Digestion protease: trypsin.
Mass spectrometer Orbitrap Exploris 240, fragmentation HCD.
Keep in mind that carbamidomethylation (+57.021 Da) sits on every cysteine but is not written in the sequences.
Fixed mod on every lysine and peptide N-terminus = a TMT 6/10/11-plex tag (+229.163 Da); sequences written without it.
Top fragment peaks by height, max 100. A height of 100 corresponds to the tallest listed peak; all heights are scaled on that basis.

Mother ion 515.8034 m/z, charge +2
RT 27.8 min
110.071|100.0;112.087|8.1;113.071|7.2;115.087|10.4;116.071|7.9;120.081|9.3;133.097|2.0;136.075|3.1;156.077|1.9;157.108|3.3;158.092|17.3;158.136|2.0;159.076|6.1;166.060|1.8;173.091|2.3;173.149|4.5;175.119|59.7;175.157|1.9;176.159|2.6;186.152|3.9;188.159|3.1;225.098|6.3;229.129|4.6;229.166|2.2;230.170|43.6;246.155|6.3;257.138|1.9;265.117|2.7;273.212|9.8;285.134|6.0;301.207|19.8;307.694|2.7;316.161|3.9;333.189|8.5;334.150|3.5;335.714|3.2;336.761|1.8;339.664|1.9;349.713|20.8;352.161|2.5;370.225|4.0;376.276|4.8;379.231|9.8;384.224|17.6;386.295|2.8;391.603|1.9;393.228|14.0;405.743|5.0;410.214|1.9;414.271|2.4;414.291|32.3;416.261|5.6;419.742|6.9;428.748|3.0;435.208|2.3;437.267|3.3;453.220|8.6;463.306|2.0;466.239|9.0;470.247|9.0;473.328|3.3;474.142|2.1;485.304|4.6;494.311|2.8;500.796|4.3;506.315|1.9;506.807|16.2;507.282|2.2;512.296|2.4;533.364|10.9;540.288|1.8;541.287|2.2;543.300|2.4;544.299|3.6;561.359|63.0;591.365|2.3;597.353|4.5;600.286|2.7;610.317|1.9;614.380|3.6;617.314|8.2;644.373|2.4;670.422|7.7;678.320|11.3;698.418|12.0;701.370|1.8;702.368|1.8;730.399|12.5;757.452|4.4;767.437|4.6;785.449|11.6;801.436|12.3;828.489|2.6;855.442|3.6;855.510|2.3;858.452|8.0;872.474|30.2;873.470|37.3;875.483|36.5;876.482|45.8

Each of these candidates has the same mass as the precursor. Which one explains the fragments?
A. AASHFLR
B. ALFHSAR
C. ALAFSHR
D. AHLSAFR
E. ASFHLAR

Choice B (ALFHSAR).

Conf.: 0.99
Peak identities:
110.071 immonium H
112.087 immonium R-NH3
120.081 immonium F
157.108 y1-H2O
158.092 y1-NH3
159.076 int SA
175.119 y1
225.098 int HS
229.129 y2-NH3
230.170 cleaved tag
246.155 y2
257.138 int FH-CO
273.212 a1
285.134 int FH
301.207 b1
316.161 y3-NH3
333.189 y3
349.713 b4²⁺
384.224 b5-H2O²⁺
386.295 a2
393.228 b5²⁺
414.291 b2
419.742 b6-H2O²⁺
428.748 b6²⁺
453.220 y4-NH3
470.247 y4
533.364 a3
561.359 b3
600.286 y5-NH3
617.314 y5
670.422 a4
698.418 b4
730.399 y6
757.452 a5
767.437 b5-H2O
785.449 b5